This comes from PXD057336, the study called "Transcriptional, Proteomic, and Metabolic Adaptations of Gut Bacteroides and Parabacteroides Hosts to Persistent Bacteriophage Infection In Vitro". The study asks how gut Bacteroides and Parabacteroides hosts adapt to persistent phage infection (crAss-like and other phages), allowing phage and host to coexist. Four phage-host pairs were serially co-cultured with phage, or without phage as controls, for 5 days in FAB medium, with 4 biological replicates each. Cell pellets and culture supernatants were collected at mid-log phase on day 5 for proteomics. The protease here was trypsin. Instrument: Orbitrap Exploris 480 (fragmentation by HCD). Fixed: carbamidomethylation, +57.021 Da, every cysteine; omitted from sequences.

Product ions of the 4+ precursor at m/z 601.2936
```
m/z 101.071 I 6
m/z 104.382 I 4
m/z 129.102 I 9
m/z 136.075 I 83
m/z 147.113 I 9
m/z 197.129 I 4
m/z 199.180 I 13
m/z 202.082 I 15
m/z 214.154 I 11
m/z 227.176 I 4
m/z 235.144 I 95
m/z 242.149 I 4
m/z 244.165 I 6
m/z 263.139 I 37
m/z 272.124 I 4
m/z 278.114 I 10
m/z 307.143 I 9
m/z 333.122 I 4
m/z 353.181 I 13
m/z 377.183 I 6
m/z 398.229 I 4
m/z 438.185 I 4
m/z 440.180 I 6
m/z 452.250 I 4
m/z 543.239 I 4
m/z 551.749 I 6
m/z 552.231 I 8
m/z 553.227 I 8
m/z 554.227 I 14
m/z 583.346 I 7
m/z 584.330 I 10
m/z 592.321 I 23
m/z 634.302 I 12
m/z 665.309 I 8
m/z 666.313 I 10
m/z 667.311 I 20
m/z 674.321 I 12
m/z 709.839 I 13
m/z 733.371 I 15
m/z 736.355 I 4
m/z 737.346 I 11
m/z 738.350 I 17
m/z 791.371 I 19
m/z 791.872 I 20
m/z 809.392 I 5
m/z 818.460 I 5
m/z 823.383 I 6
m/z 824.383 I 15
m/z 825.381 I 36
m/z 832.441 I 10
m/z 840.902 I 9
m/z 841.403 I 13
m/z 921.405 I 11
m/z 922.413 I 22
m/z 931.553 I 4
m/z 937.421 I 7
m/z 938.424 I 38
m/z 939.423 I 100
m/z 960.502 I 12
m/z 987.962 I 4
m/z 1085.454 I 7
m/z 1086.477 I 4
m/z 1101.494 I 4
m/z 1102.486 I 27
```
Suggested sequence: LLSNMYVYAGSEHKHDAQNPK [high]
Matched intensity: 25%
Cleavages seen: 9 of 20
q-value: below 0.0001
Protein: Large ribosomal subunit protein uL13 (rplM, A0A139LT76)
Location: 125-145
Precursor neutral mass: 2401.145 Da
Residues whose order the peaks leave open: S3-N4, M5-Y6, G10-K14, H15-N19
Peak identities: 147.113 -> y1 +K, 244.165 -> y2 +P, 809.392 -> y7, 674.321 -> y12 2+, 709.839 -> y13 2+ +A, 791.371 -> y14 2+ +Y, 840.902 -> y15 2+ +V, 987.962 -> y17 2+ +MY, 227.176 -> b2 +LL, 129.102 -> y1-H2O, 665.309 -> y12-H2O 2+, 199.180 -> a2, 101.071 -> Q immonium, 136.075 -> Y immonium, 791.872 -> y14 2+ M+1, 841.403 -> y15 2+ M+1
Further peaks fit a co-eluting peptide: VYNSALNMCK/2 at m/z 600.28, with 263.139 -> b2, 307.143 -> y2, 377.183 -> b3, 438.185 -> y3, 552.231 -> y4, 823.383 -> y7, 937.421 -> y8